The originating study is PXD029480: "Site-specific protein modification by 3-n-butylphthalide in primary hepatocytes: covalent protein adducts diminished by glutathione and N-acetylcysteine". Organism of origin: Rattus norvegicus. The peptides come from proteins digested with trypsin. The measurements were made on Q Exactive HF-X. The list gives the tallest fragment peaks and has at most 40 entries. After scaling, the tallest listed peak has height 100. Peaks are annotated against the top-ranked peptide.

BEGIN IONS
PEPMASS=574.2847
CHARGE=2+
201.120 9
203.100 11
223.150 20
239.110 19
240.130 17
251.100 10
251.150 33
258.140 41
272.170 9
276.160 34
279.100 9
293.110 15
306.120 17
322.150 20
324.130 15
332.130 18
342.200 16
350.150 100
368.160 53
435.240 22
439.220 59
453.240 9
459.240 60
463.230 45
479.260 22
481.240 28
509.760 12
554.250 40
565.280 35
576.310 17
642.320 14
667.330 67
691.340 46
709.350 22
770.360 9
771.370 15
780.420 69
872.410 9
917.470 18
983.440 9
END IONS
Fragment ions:
203.100	a2
251.150	int. HL
258.140	y2-H2O
276.160	y2
279.100	int. DY
342.200	int. LID
350.150	b3-H2O
368.160	b3
439.220	y3
459.240	y7(2+)
463.230	b4-H2O
479.260	int. HLID
481.240	b4
509.760	y8(2+)
554.250	y4
565.280	precursor-H2O(2+)
576.310	b5-H2O
667.330	y5
691.340	b6-H2O
709.350	b6
780.420	y6
872.410	b7
917.470	y7
983.440	b8-H2O
Peptide call: ETHLIDYEK, 99%
Chemical formula: C51H78N12O18
Calculated monoisotopic mass: 1146.5557 Da
Precursor error: -0.7 ppm
Matched intensity: 78%
Bonds covered: 7 of 8
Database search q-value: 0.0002
Protein match: Ectonucleoside triphosphate diphosphohydrolase 5 (Entpd5, Q6P6S9)
Residues: 337-345
Protein's organism: Rattus norvegicus
Termini: one end was not made by the enzyme
Stretches of unproven order: E8-K9